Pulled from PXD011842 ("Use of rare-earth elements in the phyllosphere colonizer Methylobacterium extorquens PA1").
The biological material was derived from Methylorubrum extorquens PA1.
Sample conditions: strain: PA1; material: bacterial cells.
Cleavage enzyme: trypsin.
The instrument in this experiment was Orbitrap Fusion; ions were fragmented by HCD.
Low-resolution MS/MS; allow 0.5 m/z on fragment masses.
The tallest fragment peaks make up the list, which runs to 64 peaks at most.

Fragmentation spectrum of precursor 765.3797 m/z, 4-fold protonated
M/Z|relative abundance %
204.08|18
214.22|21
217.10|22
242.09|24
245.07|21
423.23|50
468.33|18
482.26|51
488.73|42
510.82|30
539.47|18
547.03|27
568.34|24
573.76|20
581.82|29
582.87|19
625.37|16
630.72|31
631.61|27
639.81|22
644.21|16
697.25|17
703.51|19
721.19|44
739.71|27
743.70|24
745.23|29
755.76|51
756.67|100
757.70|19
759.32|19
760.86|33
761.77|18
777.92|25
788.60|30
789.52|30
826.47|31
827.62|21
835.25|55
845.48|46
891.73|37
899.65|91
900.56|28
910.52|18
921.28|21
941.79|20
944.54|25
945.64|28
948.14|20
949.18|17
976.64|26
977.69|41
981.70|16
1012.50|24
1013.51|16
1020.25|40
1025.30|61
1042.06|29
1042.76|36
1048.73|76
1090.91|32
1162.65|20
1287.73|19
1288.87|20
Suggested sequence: RVGALEEAHGGSLYIDEVADMPKETQSR
ID confidence: 90%
Elemental formula: C129H208N38O46S | Error: +2.3 ppm | Share of listed intensity explained: 43% | Bond coverage: 12 of 27 | Protein: Two component, sigma54 specific, transcriptional regulator, Fis family (Mchl_3050, B7KRF2) | Position in protein: 223-250 | Taxon: Methylorubrum extorquens | Observed mass: 3057.490 Da | Residues the ladder does not order: R1-A8, I15-D16, A19-D20, P22-R28
Labelled peaks:
mz,ion
245.07,y2-NH3
423.23,y7^2
482.26,b9^2
488.73,y8^2
510.82,b10^2
539.47,b11^2
581.82,y10^2
721.19,b14^2
745.23,y20^3
760.86,precursor-H2O^4
826.47,b8
827.62,b8+i
835.25,b16^2
845.48,y7
891.73,y15^2
899.65,b17^2
948.14,y16^2
976.64,y8
1020.25,y18^2
1042.06,b20^2
1048.73,y19^2
1162.65,y10